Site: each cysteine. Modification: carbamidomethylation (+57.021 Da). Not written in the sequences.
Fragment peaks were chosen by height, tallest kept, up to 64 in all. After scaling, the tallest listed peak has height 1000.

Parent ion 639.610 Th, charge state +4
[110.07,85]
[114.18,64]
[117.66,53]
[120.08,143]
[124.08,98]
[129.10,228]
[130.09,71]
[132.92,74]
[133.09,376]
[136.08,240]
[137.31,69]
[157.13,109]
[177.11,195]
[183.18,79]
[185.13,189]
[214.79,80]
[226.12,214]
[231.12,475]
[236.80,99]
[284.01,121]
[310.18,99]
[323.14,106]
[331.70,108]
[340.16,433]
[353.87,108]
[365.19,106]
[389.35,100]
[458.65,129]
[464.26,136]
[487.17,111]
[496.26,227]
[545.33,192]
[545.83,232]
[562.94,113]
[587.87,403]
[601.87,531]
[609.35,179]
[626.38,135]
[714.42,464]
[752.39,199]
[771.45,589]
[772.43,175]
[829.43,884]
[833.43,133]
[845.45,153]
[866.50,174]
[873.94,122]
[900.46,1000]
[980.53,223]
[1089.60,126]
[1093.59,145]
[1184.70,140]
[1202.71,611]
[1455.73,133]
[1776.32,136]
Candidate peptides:
#1 GKDVLLLVHNLPQNLAGYIWYK selected as M+1 (90%)
Mods: none | Elemental formula: C122H188N30O30 | Intensity explained: 57% | Cleavages seen: 10 of 21 | Order taken from the database: G1-L6, L7-N10, P12-Q13, G17-Y18, Y21-K22
Labelled peaks:
[110.07,85] = imm H
[114.18,64] = ?
[117.66,53] = ?
[120.08,143] = ?
[124.08,98] = ?
[129.10,228] = y1-H2O
[130.09,71] = y1-NH3
[132.92,74] = ?
[133.09,376] = ?
[136.08,240] = imm Y
[137.31,69] = ?
[157.13,109] = LA-CO internal
[177.11,195] = ?
[183.18,79] = ?
[185.13,189] = LA internal
[214.79,80] = ?
[226.12,214] = PQ internal
[231.12,475] = ?
[236.80,99] = ?
[284.01,121] = ?
[310.18,99] = y2
[323.14,106] = ?
[331.70,108] = ?
[340.16,433] = PQN internal
[353.87,108] = ?
[365.19,106] = ?
[389.35,100] = ?
[458.65,129] = ?
[464.26,136] = ?
[487.17,111] = ?
[496.26,227] = y3
[545.33,192] = b10^2
[545.83,232] = b10^2 13C
[562.94,113] = ?
[587.87,403] = ?
[601.87,531] = b11^2
[609.35,179] = y4
[626.38,135] = b6
[714.42,464] = b13^2
[752.39,199] = ?
[771.45,589] = b14^2
[772.43,175] = ?
[829.43,884] = y6
[833.43,133] = ?
[845.45,153] = ?
[866.50,174] = ?
[873.94,122] = ?
[900.46,1000] = y7
[980.53,223] = ?
[1089.60,126] = ?
[1093.59,145] = ?
[1184.70,140] = b11-H2O
[1202.71,611] = b11
[1455.73,133] = ?
[1776.32,136] = ?

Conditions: The sample is from Homo sapiens. The protein sample was treated with trypsin for digestion. Precursor fragmentation: HCD.